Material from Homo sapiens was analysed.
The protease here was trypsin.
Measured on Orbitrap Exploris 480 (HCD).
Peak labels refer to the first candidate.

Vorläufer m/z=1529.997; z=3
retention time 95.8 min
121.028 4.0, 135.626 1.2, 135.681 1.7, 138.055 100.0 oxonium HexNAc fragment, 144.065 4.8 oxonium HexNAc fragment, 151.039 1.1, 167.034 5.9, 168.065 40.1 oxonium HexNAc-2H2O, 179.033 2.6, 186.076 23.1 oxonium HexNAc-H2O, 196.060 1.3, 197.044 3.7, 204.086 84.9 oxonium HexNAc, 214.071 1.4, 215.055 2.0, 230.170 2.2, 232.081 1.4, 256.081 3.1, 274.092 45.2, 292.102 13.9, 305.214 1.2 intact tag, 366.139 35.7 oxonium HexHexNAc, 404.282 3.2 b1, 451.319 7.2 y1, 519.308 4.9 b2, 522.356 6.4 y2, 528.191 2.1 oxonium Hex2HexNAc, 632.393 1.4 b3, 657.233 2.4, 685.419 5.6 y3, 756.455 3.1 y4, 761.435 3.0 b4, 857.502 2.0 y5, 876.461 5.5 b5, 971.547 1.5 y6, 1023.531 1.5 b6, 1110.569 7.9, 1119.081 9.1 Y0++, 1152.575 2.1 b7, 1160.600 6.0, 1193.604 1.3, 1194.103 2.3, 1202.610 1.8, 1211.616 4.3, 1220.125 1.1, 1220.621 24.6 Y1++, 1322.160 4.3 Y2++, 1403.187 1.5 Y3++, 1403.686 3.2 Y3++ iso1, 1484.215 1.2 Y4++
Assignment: [+304.2071]-VDLEDFENNTAYAK[+304.2071] with an N-glycan of about 2351 Da, composition not settled (confidence 90%)